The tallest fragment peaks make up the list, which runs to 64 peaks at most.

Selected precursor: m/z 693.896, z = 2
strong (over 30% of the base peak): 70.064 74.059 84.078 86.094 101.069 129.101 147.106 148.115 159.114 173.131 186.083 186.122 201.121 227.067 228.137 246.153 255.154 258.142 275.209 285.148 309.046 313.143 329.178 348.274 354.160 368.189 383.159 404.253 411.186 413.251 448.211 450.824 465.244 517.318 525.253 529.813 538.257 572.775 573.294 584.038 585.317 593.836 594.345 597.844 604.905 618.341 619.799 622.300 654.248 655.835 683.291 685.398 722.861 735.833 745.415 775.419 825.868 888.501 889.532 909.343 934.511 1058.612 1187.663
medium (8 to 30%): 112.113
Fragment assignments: y2 +KK at 275.21, y3 +E at 404.25, y6 +EEL at 775.42, y7 +I at 888.50, y9 +GL at 1058.61, y9^2 at 529.81, y10^2 +Q at 593.84, b2 +TV at 201.12, b3 +Q at 329.18, y1-18 at 129.10, y10-17^2 at 585.32, b4-18 at 368.19, a1 at 74.06, a2 at 173.13, immonium L/I at 86.09, immonium Q at 101.07
Top hit: TVQGLIEELEKK 99%
Mods: none
Chemical formula: C61H107N15O21
Calculated monoisotopic mass: 1385.7766 Da
Share of listed intensity explained: 29%
Bonds covered: 6 of 11
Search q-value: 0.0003
Neutral mass: 1385.777 Da

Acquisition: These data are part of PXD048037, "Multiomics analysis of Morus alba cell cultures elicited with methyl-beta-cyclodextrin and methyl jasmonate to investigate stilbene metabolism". The origin of the sample is Morus alba. Sample conditions: material: suspension culture cells; extract: total protein, phenol extraction, tryptic digest; time: 72 h. Peptides were generated by digestion with trypsin. Measured on 6550 iFunnel Q-TOF LC/MS (CID).